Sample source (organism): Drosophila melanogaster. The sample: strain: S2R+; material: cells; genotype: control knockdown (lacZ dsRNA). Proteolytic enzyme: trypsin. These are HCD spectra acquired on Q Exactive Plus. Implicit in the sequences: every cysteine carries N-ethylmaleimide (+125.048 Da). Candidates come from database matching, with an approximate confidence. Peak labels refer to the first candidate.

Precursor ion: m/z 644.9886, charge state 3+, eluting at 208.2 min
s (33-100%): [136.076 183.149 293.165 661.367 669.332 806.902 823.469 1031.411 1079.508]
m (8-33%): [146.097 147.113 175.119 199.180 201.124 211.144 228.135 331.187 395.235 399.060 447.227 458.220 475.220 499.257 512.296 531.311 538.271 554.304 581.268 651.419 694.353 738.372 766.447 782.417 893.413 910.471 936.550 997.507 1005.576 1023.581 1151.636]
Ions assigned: 146.097 = a1, 175.119 = y1, 293.165 = a2, 331.187 = y5^2, 395.235 = y6^2, 458.220 = b3, 538.271 = y13^3, 661.367 = y5, 738.372 = y12^2, 806.902 = y13^2, 1031.411 = b8
ID: (+26)-FFHAEEEDIKPFLER (unlikely, 30%); else other (likely, 70%)
Measured neutral mass: 1931.944 Da